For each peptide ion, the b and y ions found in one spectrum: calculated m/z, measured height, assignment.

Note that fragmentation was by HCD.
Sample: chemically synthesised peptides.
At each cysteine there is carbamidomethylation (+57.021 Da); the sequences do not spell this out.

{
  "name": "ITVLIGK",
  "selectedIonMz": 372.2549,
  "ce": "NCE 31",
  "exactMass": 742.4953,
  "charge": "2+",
  "peaks": {"147.1128": [400, "y1"], "204.1343": [7, "y2"], "215.1390": [23, "b2"], "314.2074": [449, "b3"], "315.7129": [49, "y6(2+)"], "317.2183": [310, "y3"], "427.2915": [63, "b4"], "430.3024": [840, "y4"], "597.3970": [28, "b6"], "630.4185": [999, "y6"]}
}

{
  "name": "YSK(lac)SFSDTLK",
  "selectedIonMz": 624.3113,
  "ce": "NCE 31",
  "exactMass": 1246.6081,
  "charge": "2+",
  "peaks": {"147.1128": [232, "y1"], "251.1026": [145, "b2"], "260.1969": [82, "y2"], "361.2445": [122, "y3"], "451.2187": [78, "b3"], "476.2715": [86, "y4"], "499.2637": [135, "y8(2+)"], "542.7797": [86, "y9(2+)"], "563.3035": [170, "y5"], "685.3192": [5, "b5"], "710.3719": [324, "y6"], "797.4039": [999, "y7"], "887.3781": [13, "b7"], "997.5201": [349, "y8"], "1084.5521": [286, "y9"]}
}

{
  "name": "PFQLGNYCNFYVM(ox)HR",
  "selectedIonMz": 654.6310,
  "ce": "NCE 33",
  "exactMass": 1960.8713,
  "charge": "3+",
  "peaks": {"175.1190": [439, "y1"], "230.1103": [40, "y3(2+)"], "245.1284": [443, "b2"], "279.6445": [31, "y4(2+)"], "312.1779": [288, "y2"], "373.1870": [812, "b3"], "434.7104": [43, "y6(2+)"], "459.2133": [408, "y3"], "486.2711": [255, "b4"], "491.7318": [44, "y7(2+)"], "543.2925": [70, "b5"], "558.2817": [579, "y4"], "657.3355": [999, "b6"], "721.3450": [748, "y5"], "820.3988": [160, "b7"], "868.4134": [370, "y6"], "982.4564": [385, "y7"], "1476.6147": [29, "y11"]}
}

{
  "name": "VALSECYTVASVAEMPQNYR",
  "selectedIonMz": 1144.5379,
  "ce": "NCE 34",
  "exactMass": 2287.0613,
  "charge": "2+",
  "peaks": {"175.1190": [999, "y1"], "660.3021": [199, "b6"], "677.3365": [651, "y5"], "808.3770": [246, "y6"], "1008.4567": [182, "y8"], "1194.5571": [285, "y10"], "1265.5942": [384, "y11"], "1364.6627": [277, "y12"], "1465.7104": [203, "y13"]}
}

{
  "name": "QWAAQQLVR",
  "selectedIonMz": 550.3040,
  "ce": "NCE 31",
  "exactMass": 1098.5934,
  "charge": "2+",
  "peaks": {"175.1190": [217, "y1"], "274.1874": [42, "y2"], "315.1452": [41, "b2"], "357.7165": [11, "y6(2+)"], "386.1823": [41, "b3"], "387.2714": [45, "y3"], "457.2194": [18, "b4"], "515.3300": [107, "y4"], "585.2780": [15, "b5"], "643.3886": [187, "y5"], "714.4257": [257, "y6"], "785.4628": [999, "y7"], "925.4890": [2, "b8"], "971.5421": [42, "y8"]}
}

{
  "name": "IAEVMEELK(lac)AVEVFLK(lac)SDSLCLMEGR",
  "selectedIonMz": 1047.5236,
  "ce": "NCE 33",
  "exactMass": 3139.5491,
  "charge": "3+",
  "peaks": {"175.1190": [999, "y1"], "181.0951": [67, "y3(2+)"], "232.1404": [47, "y2"], "1170.1029": [780, "y19(2+)"], "1186.6024": [76, "b10"], "1285.6708": [64, "b11"], "1414.7134": [250, "b12"], "1513.7819": [118, "b13"], "1660.8502": [73, "b14"]}
}